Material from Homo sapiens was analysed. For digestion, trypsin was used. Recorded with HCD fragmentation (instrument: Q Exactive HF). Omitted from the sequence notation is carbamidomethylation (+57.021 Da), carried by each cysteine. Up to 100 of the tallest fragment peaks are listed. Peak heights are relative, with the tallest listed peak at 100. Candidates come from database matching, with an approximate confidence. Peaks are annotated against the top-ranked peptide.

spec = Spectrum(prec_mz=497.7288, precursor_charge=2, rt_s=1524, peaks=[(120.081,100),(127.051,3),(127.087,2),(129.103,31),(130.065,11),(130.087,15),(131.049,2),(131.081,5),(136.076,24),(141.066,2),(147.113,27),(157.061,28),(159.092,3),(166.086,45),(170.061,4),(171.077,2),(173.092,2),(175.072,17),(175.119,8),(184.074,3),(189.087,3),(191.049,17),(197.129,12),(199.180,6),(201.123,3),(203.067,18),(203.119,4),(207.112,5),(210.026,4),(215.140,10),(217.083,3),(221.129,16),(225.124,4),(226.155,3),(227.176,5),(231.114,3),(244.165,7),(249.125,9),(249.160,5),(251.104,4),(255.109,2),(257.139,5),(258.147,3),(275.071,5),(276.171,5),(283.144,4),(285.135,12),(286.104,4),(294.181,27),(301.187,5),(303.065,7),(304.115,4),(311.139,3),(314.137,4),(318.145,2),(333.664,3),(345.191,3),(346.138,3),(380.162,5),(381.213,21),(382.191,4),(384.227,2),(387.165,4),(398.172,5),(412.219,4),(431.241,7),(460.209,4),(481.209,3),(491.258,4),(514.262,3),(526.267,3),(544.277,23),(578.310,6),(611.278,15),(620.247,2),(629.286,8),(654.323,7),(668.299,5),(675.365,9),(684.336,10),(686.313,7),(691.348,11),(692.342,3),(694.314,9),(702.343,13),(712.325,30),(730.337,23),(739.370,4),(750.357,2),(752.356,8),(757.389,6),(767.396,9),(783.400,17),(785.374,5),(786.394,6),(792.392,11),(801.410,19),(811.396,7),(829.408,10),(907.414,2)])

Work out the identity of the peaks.
147.113 = y1 +K | 294.181 = y2 +F | 381.213 = y3 +S | 544.277 = y4 +Y | 691.348 = y5 +F | 792.392 = y6 +T | 907.414 = y7 +D | 203.067 = b2 +SD | 304.115 = b3 +T | 129.103 = y1-H2O | 130.087 = y1-NH3 | 276.171 = y2-H2O | 526.267 = y4-H2O | 286.104 = b3-H2O | 175.072 = a2 | 380.162 = int FYS-H2O | 398.172 = int FYS | 120.081 = imm. F | 136.076 = imm. Y

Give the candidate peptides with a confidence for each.
SDTFYSFK
Confidence: near certain, 99%

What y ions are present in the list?
y1, y2, y3, y4, y5, y6 and y7.

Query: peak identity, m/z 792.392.
For m/z 792.392, the assignment is y6: the last 6 residues (TFYSFK), charge 1+.

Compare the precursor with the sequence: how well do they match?
The theoretical value, m/z 497.7295, yields a relative error of -1.3 ppm.

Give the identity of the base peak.
mz=120.081; ion=imm. F; description=the immonium ion of phenylalanine